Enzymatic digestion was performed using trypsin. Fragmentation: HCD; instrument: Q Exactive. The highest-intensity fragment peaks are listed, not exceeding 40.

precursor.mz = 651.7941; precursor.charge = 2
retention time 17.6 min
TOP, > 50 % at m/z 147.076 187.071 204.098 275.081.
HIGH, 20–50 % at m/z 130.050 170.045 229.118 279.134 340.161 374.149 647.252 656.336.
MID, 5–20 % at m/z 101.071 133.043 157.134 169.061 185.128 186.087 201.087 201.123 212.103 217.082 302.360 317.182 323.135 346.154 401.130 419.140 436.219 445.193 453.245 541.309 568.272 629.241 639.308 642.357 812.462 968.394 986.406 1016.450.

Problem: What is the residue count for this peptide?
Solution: A total of 12 residues.

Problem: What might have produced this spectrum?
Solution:
- LDTDSDPNQLGQ [99%]

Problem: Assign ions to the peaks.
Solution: 147.08 is y1; 204.10 is y2; 317.18 is y3; 656.34 is y6; 229.12 is b2; 445.19 is b4; 647.25 is b6; 986.41 is b9; 130.05 is y1-NH3; 186.09 is y2-H2O; 187.07 is y2-NH3; 639.31 is y6-NH3; 629.24 is b6-H2O; 968.39 is b9-H2O; 201.12 is a2; 212.10 is internal-PN; 217.08 is internal-DT; 340.16 is internal-PNQ; 419.14 is internal-DTDS; 453.25 is internal-PNQL; 101.07 is imm Q

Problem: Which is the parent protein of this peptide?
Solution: Efflux RND transporter periplasmic adaptor subunit (O6C86_09745, A0A2S6FAU6), residues 409 to 420 (shared; other genes: 3).

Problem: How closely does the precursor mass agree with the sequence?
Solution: The m/z should be 651.7940 in theory, so the error is +0.1 ppm.

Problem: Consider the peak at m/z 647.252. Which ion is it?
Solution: The signal at m/z 647.252 corresponds to b6, namely the first 6 residues (LDTDSD), charge 1+.

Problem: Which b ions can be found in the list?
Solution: b2, b4, b6 and b9.